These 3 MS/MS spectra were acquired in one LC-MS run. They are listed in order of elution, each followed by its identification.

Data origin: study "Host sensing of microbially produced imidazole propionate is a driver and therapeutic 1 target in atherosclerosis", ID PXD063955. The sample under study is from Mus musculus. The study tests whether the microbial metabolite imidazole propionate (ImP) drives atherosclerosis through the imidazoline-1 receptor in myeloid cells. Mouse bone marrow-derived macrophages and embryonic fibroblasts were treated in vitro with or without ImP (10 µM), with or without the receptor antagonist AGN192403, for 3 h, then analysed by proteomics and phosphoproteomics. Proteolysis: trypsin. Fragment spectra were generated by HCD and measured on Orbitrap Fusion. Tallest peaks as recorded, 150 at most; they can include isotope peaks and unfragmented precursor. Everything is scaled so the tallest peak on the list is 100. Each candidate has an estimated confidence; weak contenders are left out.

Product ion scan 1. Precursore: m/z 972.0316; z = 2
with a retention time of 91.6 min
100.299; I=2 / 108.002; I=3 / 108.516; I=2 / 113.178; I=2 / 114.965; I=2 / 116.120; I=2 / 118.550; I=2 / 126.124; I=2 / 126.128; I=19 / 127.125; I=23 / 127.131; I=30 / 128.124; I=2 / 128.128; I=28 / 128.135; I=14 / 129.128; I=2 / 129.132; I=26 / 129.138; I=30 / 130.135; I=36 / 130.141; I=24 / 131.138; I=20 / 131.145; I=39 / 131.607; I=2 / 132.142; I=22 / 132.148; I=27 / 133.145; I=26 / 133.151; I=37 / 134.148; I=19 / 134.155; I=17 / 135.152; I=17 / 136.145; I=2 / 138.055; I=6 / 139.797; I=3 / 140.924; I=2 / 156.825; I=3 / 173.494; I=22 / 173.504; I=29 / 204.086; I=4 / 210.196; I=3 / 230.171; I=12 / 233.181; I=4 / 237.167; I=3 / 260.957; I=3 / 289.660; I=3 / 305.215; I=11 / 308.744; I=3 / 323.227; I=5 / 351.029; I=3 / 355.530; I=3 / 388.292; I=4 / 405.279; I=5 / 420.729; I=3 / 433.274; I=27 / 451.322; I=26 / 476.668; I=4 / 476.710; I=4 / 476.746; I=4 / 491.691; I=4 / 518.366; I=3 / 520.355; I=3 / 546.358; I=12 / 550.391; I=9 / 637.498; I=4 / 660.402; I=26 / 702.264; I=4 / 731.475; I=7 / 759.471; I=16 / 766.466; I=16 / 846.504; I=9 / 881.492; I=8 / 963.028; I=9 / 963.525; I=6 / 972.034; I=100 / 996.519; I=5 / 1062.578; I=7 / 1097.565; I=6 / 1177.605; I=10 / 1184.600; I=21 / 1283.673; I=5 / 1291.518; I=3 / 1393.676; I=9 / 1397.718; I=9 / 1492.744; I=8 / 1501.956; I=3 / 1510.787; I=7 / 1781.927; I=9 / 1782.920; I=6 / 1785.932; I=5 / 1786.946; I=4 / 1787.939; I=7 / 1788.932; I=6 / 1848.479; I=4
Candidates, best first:
* [TMTpro]-QINVSTDDSEVK[TMTpro]	99%
PTMs: a TMTpro tag on the N-terminus and a TMTpro tag on K12
Theoretical neutral mass: 1942.0504 Da
Backbone bonds with an ion: 10 of 11
Ion assignments:
- reporter ion, 126.124
- reporter ion, 126.128
- reporter ion, 127.125
- reporter ion, 127.131
- reporter ion, 128.124
- reporter ion, 128.128
- reporter ion, 128.135
- reporter ion, 129.128
- reporter ion, 129.132
- reporter ion, 129.138
- reporter ion, 130.135
- reporter ion, 130.141
- reporter ion, 131.138
- reporter ion, 131.145
- reporter ion, 132.142
- reporter ion, 132.148
- reporter ion, 133.145
- reporter ion, 133.151
- reporter ion, 134.148
- reporter ion, 134.155
- reporter ion, 135.152
- whole tag, 305.215
- a(1), 405.279
- b(1), 433.274
- y(1), 451.322
- a(2), 518.366
- b(2), 546.358
- y(2), 550.391
- b(3), 660.402
- a(4), 731.475
- b(4), 759.471
- y(4), 766.466
- b(5), 846.504
- y(5), 881.492
- precursor-H2O²⁺, 963.028
- precursor-H2O²⁺ iso1, 963.525
- precursor²⁺, 972.034
- y(6), 996.519
- b(7), 1062.578
- y(7), 1097.565
- b(8), 1177.605
- y(8), 1184.600
- y(9), 1283.673
- b(10), 1393.676
- y(10), 1397.718
- b(11), 1492.744
- y(11), 1510.787

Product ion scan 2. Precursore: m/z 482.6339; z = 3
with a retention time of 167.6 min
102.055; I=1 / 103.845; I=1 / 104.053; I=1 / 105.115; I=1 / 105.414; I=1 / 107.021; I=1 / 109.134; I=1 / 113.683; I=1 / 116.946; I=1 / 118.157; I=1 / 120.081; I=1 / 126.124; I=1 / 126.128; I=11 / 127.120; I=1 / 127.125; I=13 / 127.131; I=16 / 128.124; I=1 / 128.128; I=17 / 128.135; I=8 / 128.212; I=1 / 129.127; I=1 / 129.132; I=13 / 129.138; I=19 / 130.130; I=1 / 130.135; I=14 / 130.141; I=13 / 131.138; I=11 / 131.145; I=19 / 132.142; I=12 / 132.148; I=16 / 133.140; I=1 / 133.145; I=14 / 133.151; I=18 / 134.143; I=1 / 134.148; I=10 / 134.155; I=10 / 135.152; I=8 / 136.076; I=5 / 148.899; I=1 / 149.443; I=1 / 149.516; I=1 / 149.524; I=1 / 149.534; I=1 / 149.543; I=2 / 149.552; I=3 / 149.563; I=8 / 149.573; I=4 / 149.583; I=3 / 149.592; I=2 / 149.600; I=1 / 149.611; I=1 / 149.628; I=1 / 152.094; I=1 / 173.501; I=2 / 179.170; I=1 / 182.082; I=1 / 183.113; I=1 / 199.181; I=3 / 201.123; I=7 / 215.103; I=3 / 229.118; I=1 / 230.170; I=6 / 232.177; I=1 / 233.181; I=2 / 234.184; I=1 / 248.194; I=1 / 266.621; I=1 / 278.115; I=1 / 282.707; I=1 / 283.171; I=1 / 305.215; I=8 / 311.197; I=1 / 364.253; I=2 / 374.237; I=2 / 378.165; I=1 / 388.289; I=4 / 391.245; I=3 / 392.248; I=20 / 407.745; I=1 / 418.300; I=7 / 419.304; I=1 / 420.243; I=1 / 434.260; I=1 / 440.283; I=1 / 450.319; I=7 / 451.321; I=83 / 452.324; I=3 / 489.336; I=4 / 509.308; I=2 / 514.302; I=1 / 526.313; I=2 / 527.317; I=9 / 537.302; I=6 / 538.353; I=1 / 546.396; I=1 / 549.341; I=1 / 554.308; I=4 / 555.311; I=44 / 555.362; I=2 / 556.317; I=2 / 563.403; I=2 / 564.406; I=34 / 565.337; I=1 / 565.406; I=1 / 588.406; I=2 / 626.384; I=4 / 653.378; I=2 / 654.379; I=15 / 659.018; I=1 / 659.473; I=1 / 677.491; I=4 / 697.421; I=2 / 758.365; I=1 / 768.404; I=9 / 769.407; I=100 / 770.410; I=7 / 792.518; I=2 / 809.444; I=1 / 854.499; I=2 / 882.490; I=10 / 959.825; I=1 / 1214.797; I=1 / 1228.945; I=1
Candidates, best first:
* [TMTpro]-SYVDLLK[TMTpro]	99%
PTMs: a TMTpro tag on the N-terminus and a TMTpro tag on K7
Theoretical neutral mass: 1444.8787 Da
Backbone bonds with an ion: 6 of 6
Ion assignments:
- reporter ion, 126.124
- reporter ion, 126.128
- reporter ion, 127.120
- reporter ion, 127.125
- reporter ion, 127.131
- reporter ion, 128.124
- reporter ion, 128.128
- reporter ion, 128.135
- reporter ion, 129.127
- reporter ion, 129.132
- reporter ion, 129.138
- reporter ion, 130.130
- reporter ion, 130.135
- reporter ion, 130.141
- reporter ion, 131.138
- reporter ion, 131.145
- reporter ion, 132.142
- reporter ion, 132.148
- reporter ion, 133.140
- reporter ion, 133.145
- reporter ion, 133.151
- reporter ion, 134.143
- reporter ion, 134.148
- reporter ion, 134.155
- reporter ion, 135.152
- imm. Y, 136.076
- DL-CO internal, 201.123
- VD internal, 215.103
- DL internal, 229.118
- y(2)²⁺, 282.707
- whole tag, 305.215
- a(1), 364.253
- YVD internal, 378.165
- b(1), 392.248
- y(1), 451.321
- y(1) iso1, 452.324
- a(2), 527.317
- b(2)-H2O, 537.302
- y(2)-H2O, 546.396
- b(2), 555.311
- b(2) iso1, 556.317
- y(2), 564.406
- y(2) iso1, 565.406
- a(3), 626.384
- b(3), 654.379
- y(3), 677.491
- b(4), 769.407
- b(4) iso1, 770.410
- y(4), 792.518
- a(5), 854.499
- b(5), 882.490

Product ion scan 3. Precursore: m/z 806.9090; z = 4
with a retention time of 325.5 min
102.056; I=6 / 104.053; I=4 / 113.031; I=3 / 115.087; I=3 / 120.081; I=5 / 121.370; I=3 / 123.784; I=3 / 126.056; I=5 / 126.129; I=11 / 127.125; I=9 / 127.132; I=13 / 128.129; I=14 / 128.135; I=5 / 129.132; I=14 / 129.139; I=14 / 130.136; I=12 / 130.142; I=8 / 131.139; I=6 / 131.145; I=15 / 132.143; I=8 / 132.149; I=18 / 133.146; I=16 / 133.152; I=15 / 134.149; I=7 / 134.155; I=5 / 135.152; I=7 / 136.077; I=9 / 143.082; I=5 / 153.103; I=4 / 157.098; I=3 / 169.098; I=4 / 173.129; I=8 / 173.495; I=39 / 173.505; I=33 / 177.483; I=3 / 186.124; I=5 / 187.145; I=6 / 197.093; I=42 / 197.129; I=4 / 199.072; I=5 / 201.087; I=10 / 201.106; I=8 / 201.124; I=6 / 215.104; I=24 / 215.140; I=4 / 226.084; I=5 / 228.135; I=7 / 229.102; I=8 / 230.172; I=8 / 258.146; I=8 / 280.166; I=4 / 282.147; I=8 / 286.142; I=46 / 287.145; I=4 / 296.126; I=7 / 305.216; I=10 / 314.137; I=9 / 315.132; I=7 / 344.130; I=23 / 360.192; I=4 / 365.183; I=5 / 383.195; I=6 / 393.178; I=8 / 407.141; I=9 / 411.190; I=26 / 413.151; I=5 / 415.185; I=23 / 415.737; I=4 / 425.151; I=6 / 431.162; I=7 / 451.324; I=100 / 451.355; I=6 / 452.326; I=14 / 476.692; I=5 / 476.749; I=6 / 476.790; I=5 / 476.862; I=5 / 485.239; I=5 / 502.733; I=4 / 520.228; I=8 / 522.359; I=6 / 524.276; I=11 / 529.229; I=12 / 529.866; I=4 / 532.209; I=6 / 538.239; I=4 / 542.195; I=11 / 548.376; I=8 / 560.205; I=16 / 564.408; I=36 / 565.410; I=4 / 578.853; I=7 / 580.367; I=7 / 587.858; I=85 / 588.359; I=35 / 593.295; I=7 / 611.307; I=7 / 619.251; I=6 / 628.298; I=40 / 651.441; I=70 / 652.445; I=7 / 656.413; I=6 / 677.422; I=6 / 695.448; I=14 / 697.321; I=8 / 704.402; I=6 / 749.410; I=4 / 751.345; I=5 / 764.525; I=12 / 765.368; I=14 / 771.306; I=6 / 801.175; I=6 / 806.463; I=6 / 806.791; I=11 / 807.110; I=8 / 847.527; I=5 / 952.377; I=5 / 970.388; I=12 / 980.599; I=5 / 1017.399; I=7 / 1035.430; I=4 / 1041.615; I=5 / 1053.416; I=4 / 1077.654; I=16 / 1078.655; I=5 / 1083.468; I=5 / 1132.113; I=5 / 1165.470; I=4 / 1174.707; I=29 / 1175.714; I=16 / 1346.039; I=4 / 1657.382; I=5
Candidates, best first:
* [Acetyl]-TAAENVC[Carbamidomethyl]YTLINVPMDSEPPSEISLK[TMTpro]	90%
PTMs: acetylation on the N-terminus, carbamidomethylation on C7 and a TMTpro tag on K26
Theoretical neutral mass: 3223.5953 Da
Backbone bonds with an ion: 12 of 25
Ion assignments:
- imm. E, 102.056
- imm. M, 104.053
- AA-CO internal, 115.087
- reporter ion, 126.129
- reporter ion, 127.125
- reporter ion, 127.132
- reporter ion, 128.129
- reporter ion, 128.135
- reporter ion, 129.132
- reporter ion, 129.139
- reporter ion, 130.136
- reporter ion, 130.142
- reporter ion, 131.139
- reporter ion, 131.145
- reporter ion, 132.143
- reporter ion, 132.149
- reporter ion, 133.146
- reporter ion, 133.152
- reporter ion, 134.149
- reporter ion, 134.155
- reporter ion, 135.152
- imm. Y, 136.077
- AA internal, 143.082
- IS-CO internal, 173.129
- TL-CO internal, 187.145
- b(2)-H2O, 197.093
- VP internal, 197.129
- AE internal, 201.087
- PM-CO internal, 201.106
- IS internal, 201.124
- b(2), 215.104
- TL internal, 215.140
- IN internal, 228.135
- PM internal, 229.102
- a(3), 258.146
- PPS internal, 282.147
- b(3), 286.142
- b(3) iso1, 287.145
- SEP-H2O internal, 296.126
- whole tag, 305.216
- SEP internal, 314.137
- AEN internal, 315.132
- PMD internal, 344.130
- C[Carbamidomethyl]YT-H2O internal, 407.141
- SEPP internal, 411.190
- b(4), 415.185
- C[Carbamidomethyl]YT internal, 425.151
- PMDS internal, 431.162
- y(1), 451.324
- y(1) iso1, 452.326
- PPSEI internal, 524.276
- b(5), 529.229
- C[Carbamidomethyl]YTL internal, 538.239
- PMDSE internal, 560.205
- y(2), 564.408
- y(2) iso1, 565.410
- y(8)-H2O²⁺, 578.853
- y(8)²⁺, 587.858
- y(8)²⁺ iso1, 588.359
- PPSEIS internal, 611.307
- b(6), 628.298
- y(3), 651.441
- y(3) iso1, 652.445
- y(4), 764.525
- b(7)-NH3, 771.306
- y(6), 980.599
- y(7), 1077.654
- y(7) iso1, 1078.655
- y(8), 1174.707
- y(8) iso1, 1175.714